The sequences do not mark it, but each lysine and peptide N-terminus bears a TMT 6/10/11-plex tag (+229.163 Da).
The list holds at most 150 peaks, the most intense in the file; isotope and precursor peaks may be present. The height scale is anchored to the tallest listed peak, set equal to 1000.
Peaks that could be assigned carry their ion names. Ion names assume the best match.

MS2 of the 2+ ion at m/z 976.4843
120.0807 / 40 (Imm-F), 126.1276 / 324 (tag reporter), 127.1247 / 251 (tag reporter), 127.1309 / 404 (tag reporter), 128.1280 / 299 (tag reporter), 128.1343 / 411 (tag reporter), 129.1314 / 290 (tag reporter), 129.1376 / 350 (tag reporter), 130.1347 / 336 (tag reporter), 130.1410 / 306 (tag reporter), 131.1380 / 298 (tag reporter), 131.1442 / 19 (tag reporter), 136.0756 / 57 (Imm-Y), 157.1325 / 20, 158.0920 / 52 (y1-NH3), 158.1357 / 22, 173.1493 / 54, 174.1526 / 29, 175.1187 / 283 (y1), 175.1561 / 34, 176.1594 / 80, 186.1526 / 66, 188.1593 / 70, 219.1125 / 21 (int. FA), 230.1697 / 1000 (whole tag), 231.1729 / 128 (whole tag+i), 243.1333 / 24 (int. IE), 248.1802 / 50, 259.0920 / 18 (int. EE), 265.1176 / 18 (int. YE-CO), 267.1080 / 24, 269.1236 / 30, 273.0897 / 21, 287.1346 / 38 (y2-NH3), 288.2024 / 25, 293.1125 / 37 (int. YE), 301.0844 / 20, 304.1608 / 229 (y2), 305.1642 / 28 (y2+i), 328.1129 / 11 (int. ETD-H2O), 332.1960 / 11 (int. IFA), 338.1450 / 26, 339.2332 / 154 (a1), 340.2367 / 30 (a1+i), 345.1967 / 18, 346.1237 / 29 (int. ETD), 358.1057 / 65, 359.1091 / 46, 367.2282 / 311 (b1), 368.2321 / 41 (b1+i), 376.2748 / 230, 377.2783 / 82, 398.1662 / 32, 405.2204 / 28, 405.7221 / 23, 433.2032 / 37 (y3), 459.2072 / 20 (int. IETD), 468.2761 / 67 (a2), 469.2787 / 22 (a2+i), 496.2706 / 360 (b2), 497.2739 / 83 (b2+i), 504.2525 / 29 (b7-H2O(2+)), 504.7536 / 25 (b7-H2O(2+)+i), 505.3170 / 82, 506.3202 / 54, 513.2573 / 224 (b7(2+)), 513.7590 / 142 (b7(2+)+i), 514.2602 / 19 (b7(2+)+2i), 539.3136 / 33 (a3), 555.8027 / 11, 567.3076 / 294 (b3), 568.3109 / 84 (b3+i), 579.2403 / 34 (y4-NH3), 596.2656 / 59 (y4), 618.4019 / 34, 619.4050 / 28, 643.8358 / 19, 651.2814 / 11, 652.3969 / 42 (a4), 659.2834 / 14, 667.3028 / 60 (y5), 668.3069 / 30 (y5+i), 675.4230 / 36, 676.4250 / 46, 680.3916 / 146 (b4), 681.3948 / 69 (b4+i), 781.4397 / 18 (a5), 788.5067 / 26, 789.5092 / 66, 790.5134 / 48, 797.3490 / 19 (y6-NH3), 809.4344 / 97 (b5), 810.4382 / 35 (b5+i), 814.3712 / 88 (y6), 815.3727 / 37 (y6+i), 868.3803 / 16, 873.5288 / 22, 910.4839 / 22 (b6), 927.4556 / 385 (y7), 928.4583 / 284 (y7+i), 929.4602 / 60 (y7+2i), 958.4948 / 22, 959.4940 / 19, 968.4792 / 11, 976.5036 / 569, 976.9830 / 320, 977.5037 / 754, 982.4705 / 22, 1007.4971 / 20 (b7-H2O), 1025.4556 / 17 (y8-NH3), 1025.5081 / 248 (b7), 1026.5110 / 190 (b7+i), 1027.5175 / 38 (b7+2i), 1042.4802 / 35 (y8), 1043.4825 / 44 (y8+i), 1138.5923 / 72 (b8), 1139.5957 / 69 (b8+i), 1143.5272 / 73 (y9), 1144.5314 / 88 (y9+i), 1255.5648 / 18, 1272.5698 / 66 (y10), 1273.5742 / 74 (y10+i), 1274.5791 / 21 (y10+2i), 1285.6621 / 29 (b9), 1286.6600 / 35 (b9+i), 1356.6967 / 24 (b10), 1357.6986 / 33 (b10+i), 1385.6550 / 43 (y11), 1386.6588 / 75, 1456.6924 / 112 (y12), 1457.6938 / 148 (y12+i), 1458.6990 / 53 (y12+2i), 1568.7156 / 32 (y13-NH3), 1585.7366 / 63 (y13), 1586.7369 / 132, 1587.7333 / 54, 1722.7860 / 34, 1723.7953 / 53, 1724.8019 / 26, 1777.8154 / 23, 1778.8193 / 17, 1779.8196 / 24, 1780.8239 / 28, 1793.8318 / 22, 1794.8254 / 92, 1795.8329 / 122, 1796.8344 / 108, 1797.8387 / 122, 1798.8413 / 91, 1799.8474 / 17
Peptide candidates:
1) HEAIETDIFAYEER | very strong, 99%
Modifications: only the fixed ones
Calculated mass: 1950.9526 Da
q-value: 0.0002
Observed mass: 1950.954 Da
Residues whose order the peaks leave open: none

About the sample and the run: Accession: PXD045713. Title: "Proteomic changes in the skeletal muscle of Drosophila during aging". Sample from Drosophila melanogaster. Experimental condition: run type: fraction series; strain: w1118; material: thorax (skeletal muscle), male; mixed conditions: age 1 week and 8 weeks; fraction: 1. The proteins underwent trypsin digestion. Instrument used: Orbitrap Fusion. Fragmentation used: HCD.